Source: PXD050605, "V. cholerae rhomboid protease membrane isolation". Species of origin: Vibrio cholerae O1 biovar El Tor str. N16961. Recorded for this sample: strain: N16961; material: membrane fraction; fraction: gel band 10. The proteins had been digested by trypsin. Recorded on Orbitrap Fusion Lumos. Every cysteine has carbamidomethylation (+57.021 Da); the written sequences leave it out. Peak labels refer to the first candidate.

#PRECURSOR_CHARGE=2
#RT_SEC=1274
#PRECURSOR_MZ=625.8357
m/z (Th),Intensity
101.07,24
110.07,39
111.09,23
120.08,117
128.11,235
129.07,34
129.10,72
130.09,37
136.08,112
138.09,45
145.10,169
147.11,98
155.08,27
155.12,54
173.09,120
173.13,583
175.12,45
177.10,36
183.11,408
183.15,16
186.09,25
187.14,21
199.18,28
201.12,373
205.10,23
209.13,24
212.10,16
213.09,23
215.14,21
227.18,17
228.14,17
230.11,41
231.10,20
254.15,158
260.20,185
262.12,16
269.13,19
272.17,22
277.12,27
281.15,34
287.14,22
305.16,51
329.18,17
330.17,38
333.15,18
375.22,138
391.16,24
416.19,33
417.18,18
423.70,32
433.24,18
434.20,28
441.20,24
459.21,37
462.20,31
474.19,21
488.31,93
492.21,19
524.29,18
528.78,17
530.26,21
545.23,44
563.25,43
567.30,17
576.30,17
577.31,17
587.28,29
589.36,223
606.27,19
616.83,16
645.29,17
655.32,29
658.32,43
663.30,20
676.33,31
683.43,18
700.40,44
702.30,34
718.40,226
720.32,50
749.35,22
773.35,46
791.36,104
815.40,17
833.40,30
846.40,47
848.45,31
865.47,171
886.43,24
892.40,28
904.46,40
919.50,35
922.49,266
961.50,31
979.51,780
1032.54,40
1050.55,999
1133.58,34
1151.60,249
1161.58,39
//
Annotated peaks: 147.11: y1 +K, 260.20: y2 +L, 375.22: y3 +D, 488.31: y4 +L, 589.36: y5 +T, 718.40: y6 +E, 865.47: y7 +F, 433.24: y7^2, 922.49: y8 +G, 979.51: y9 +G, 1050.55: y10 +A, 1151.60: y11 +T, 576.30: y11^2, 201.12: b2 +VT, 329.18: b4 +AG, 129.10: y1-18, 130.09: y1-17, 700.40: y6-18, 961.50: y9-18, 1032.54: y10-18, 1133.58: y11-18, 567.30: y11-18^2, 183.11: b2-18, 254.15: b3-18, 173.13: a2, 616.83: precursor-18^2, 101.07: internal AG-28, 129.07: internal AG, 145.10: internal TA-28, 155.08: internal TA-18, 173.09: internal TA, 177.10: internal GF-28, 186.09: internal AGG, 187.14: internal TL-28, 205.10: internal GF, 212.10: internal TAG-18, 213.09: internal ET-18, 215.14: internal TL, 230.11: internal TAG, 231.10: internal ET, 262.12: internal GGF, 277.12: internal FE, 287.14: internal TAGG, 330.17: internal TLD, 333.15: internal AGGF, 391.16: internal GGFE, 459.21: internal ETLD, 120.08: immonium F
Assignment: VTAGGFETLDLK (confidence 99%)
PTMs: none
Molecular formula: C56H91N13O19
Monoisotopic mass: 1249.6554 Da
Bonds covered: 11 of 11
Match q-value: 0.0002
Protein's organism: Vibrio cholerae